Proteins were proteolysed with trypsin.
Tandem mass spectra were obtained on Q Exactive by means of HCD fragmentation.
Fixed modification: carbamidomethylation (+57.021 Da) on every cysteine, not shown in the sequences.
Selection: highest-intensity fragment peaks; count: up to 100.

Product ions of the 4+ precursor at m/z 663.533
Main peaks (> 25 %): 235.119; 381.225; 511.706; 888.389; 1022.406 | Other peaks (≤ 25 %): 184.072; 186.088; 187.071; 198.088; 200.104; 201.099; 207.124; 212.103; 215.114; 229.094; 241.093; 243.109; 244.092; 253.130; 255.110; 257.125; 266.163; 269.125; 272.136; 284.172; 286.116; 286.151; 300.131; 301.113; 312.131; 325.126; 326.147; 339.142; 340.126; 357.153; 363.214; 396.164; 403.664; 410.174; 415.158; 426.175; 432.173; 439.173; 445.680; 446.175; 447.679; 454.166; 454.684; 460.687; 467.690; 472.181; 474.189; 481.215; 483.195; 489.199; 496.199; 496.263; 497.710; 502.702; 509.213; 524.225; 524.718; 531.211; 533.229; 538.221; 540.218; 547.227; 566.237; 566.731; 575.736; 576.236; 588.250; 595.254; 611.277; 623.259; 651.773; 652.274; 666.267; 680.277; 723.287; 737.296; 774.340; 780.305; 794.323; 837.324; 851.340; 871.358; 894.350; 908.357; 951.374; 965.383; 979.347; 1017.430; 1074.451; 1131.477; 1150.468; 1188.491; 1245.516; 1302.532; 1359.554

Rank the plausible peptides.
AGDQHGGGGGGGGGAGAAGGGGGGENYDDPHK
Match confidence: high

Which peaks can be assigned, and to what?
- y3, 381.23
- int. PH, 235.12
- b14, 1022.41
- b14^2, 511.71
- y7, 888.39
- y2, 284.17
- y3-H2O, 363.21
- y6, 774.34
- y5, 611.28
- b14-H2O^2, 502.70
- b13^2, 483.20
- int. GGGG, 229.09
- b16-H2O^2, 566.73
- b8, 680.28
- y9, 1074.45
- y10, 1131.48
- int. GGA, 186.09
- b11, 851.34
- b3, 244.09
- b5, 509.21
- b12^2, 454.68
- b7, 623.26
- y8, 1017.43
- b10, 794.32
- b15-H2O^2, 538.22
- b13-H2O^2, 474.19
- int. GDQ, 301.11
- b12, 908.36
- int. GGGA, 243.11
- b12-H2O^2, 445.68
- y2-H2O, 266.16
- int. AGA, 200.10
- b5^2, 255.11
- a5, 481.22
- b13, 965.38
- b15^2, 547.23
- b9, 737.30
- b6, 566.24
- b16^2 isotope, 576.24
- b16^2, 575.74
- b11^2, 426.18
- y11, 1188.49
- y13^2 isotope, 652.27
- y7-NH3, 871.36
- int. GAGA, 257.13
- b16, 1150.47
- b7^2, 312.13
- int. GE, 187.07
- y12, 1245.52
- y13, 1302.53
- y13^2, 651.77
- b12-NH3^2, 446.18
- int. PH-CO, 207.12
- y14, 1359.55

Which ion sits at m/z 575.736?
Ion b16^2 is the peak at m/z 575.736: the first 16 residues (AGDQHGGGGGGGGGAG), charge 2+.

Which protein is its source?
Heterogeneous nuclear ribonucleoprotein L (HNRNPL, P14866), residues 66 to 97.

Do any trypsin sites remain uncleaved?
The peptide contains none.

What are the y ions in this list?
y2, y3, y5, y6, y7, y8, y9, y10, y11, y12, y13 and y14.